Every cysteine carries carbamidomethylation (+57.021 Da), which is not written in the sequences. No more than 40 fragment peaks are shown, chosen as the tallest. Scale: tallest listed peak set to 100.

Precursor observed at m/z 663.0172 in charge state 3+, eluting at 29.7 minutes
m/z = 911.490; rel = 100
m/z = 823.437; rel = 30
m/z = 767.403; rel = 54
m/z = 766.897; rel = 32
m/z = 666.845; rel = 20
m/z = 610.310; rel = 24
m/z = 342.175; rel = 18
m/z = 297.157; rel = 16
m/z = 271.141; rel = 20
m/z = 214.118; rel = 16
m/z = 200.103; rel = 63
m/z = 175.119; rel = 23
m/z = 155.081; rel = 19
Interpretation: GAAAALAELGNHPEDGKPIR (confidence 90%)
Chemical formula: C85H139N27O28
Calculated mass: 1986.0283 Da
Precursor mass error: +0.7 ppm
Fragment assignments: 175.119 y1, 911.490 y8, 610.310 y11^2, 666.845 y12^2, 766.897 y14^2, 823.437 y15^2, 200.103 b3, 271.141 b4, 342.175 b5, 214.118 AAA internal, 767.403 y14^2 isotope

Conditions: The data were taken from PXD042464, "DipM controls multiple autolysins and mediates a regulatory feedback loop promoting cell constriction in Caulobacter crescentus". The sample derives from Caulobacter vibrioides. The sample: strain: NA1000 derivative; material: cells; extract: anti-FLAG co-immunoprecipitation after formaldehyde crosslinking. enzyme=trypsin. Instrument = Q Exactive Plus; fragmentation = HCD.